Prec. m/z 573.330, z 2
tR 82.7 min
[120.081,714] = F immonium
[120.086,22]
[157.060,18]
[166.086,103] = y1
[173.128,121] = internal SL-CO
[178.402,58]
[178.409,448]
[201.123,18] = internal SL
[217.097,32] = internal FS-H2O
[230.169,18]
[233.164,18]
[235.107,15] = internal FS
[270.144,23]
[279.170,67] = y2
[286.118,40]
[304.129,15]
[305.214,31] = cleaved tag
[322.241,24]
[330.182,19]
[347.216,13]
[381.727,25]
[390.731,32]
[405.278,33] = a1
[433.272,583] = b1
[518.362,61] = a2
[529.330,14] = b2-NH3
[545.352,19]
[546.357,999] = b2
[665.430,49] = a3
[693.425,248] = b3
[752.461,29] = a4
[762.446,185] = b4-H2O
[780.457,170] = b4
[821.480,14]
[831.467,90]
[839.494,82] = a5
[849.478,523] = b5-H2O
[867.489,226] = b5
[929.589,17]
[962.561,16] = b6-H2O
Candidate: (+304.21)-QLFSSLF 99%
Mods: a TMTpro tag on the N-terminus
Monoisotopic mass: 1144.6453 Da
Backbone bonds with an ion: 6 of 6
Source protein: DNA-dependent protein kinase catalytic subunit (PRKDC, P78527)
Residues: 2807-2813
Protein's organism: Homo sapiens
Observed mass: 1144.645 Da
Cleavage: one end was not made by the enzyme

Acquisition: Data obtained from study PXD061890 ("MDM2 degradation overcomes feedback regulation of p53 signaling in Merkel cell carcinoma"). Biological source: Homo sapiens. enzyme=trypsin. Mass spectrometer: Orbitrap Fusion Lumos. Fragmentation method: HCD.